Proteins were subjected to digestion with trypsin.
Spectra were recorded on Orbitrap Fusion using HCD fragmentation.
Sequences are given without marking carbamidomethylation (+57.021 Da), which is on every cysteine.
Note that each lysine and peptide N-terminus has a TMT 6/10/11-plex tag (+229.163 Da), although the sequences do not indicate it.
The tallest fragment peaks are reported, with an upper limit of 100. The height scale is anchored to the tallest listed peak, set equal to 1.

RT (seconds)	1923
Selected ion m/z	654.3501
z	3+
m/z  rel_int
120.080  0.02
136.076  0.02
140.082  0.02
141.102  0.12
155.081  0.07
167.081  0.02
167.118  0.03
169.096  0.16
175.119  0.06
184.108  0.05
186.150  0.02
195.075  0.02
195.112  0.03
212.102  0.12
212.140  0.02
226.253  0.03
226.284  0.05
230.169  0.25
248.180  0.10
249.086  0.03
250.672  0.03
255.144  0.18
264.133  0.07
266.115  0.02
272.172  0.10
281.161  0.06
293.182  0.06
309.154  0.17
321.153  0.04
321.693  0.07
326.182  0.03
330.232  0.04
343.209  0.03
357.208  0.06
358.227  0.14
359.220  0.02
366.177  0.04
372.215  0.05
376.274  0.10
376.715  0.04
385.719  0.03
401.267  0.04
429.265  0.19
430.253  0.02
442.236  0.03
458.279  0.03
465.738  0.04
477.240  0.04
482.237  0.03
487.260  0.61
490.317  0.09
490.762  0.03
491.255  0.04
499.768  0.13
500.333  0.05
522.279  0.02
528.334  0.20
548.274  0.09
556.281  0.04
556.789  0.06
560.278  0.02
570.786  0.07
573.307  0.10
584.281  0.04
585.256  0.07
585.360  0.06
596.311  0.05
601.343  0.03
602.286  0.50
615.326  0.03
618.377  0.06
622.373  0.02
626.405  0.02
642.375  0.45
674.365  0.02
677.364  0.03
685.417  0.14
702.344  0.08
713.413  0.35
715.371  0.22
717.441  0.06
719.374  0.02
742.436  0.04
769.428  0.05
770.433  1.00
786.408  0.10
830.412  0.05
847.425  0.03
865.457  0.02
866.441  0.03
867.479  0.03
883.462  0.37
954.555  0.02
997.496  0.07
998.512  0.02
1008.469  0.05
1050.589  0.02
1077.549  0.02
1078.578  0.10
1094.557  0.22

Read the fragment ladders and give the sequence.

Neutral mass 1960.028 Da (precursor m/z 654.3501, 3+).

y ladder as read from the C-terminus, with water plus a proton (19.018) as the base:
y1 175.119: +156.101 = R
y2 272.172: +97.053 = P
y3 343.209: +71.037 = A
y5 487.260: +144.051 = possibly G + S
y6 602.286: +115.026 = perhaps D
y7 715.371: +113.085 = L/I
y8 786.408: +71.037 = A
y9 883.462: +97.054 = P
y10 997.496: +114.034 = N
y11 1094.557: +97.061 = P
Beyond the last y ion, up to the whole peptide (MH+): 866.48 = an unread stretch

Reading the b ions from the N-terminus, with a proton (1.007) as the start:
b1 358.227: +357.220 = Q with the terminal +229.16
b2 429.265: +71.038 = A
b3 528.334: +99.069 = V
b4 585.360: +57.026 = G
b5 642.375: +57.015 = G
b6 713.413: +71.038 = A
b7 770.433: +57.020 = G
b8 867.479: +97.046 = P
b10 1078.578: +211.099 = possibly N + P

So far the sequence reads QAVGGAGPPNPAL(115.026 Da)(144.051 Da)APR, with masses in place of the unread parts. Each L may be isoleucine.

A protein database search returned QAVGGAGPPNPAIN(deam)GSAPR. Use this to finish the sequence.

Gap 115.026 -> N(deam) (115.027)
Gap 144.051 -> GS (144.053)
The peptide's calculated mass is 1960.033 Da.

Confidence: confident, 99%
Fragment annotation:
141.102,PA-CO internal
155.081,GP internal
167.118,PP-CO internal
169.096,PA internal
175.119,y1
184.108,PN-CO internal
195.112,PP internal
212.102,PN internal
230.169,cleaved tag
255.144,y2-NH3
272.172,y2
309.154,PPN internal
326.182,y3-NH3
330.232,a1
343.209,y3
358.227,b1
366.177,GPPN internal
401.267,a2
429.265,b2
442.236,y9++
487.260,y5
500.333,a3
528.334,b3
584.281,y6-H2O
585.256,y6-NH3
585.360,b4
596.311,y12++
602.286,y6
642.375,b5
685.417,a6
713.413,b6
715.371,y7
742.436,a7
770.433,b7
786.408,y8
865.457,y9-H2O
866.441,y9-NH3
867.479,b8
883.462,y9
997.496,y10
1050.589,a10
1078.578,b10
1094.557,y11